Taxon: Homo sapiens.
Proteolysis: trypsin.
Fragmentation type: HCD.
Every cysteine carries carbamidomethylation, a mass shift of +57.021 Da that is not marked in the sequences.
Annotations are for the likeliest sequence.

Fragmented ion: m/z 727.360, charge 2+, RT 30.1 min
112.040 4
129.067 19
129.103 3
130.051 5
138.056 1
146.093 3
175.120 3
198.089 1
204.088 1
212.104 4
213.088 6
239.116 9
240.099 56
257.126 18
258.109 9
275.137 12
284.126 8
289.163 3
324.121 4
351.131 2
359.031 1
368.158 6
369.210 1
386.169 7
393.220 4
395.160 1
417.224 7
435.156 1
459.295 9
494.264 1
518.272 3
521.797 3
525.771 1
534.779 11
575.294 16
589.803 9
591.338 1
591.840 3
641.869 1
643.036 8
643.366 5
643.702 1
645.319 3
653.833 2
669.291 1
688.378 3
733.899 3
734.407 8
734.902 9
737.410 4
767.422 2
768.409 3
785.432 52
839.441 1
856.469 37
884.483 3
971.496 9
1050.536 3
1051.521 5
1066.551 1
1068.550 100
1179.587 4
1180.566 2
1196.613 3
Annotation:
ion	m/z
internal GA	129.067
b1	130.051
y1	175.120
internal PD	213.088
b2-H2O	240.099
internal QQ	257.126
b2	258.109
internal PDA	284.126
y2	289.163
b3-H2O	368.158
b3	386.169
y8^2	393.220
y4	417.224
internal PDAPL	494.264
y5	518.272
y11-H2O^2	525.771
y11^2	534.779
y6	575.294
y12-H2O^2	589.803
y13-H2O^2	653.833
b6	669.291
y7	688.378
y8-H2O	767.422
y8-NH3	768.409
y8	785.432
y9-NH3	839.441
y9	856.469
y10	971.496
y11-H2O	1050.536
y11-NH3	1051.521
y11	1068.550
y12-NH3	1179.587
y12	1196.613
Sequence: [+42.0106]-SQQPDAPLGTGANR (99%)
Modified residues: acetylation on the N-terminus
Molecular formula: C59H96N20O23
Theoretical neutral mass: 1452.6957 Da
Protein match: Gastrin (GAST, P01350)